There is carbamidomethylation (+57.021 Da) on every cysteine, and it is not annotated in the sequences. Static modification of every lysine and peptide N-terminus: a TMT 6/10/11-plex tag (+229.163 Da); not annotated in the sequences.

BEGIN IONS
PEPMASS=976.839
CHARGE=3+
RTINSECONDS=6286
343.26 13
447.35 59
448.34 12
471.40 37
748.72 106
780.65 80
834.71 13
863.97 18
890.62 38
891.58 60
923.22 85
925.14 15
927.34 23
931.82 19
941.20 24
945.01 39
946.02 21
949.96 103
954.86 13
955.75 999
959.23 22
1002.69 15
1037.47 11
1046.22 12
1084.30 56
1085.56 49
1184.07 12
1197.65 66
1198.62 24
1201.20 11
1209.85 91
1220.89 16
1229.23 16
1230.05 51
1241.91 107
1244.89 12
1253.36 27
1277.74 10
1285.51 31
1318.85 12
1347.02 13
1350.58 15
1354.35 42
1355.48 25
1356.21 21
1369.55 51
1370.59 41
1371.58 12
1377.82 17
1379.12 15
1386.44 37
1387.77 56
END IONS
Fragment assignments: 447.35 is y2+ +AK; 780.65 is y9++; 923.22 is y12++ +LGD; 471.40 is b2+ +LQ; 1197.65 is b8+; 1369.55 is b10+ +GD; 1241.91 is b17++; 448.34 is y2+ isotope; 1198.62 is b8+ isotope; 1370.59 is b10+ isotope
ID: LQPTWNDLGDKYNSM[+15.9949]EDAK (99%)
Formula: C120[13C]12H205N28[15N]3O41S
Monoisotopic mass: 2927.4944 Da
Explained intensity: 20%
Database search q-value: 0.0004
Species: Homo sapiens
Observed mass: 2927.495 Da
Residues the ladder does not order: L1-Q2, P3-D7, G9-D10, K11-D17, A18-K19

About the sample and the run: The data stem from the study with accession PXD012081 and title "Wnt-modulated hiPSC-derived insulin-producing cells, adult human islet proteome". Sample origin: Homo sapiens. Sample conditions: run type: fraction series; material: hiPSC-derived pancreatic endocrine cells and adult pancreatic islets (mixed in TMT pool); extract: basic pH reversed-phase peptide fraction. Proteolysis was carried out with trypsin. Fragmentation: CID; instrument: Orbitrap Fusion. Low-resolution MS/MS; allow 0.5 m/z on fragment masses.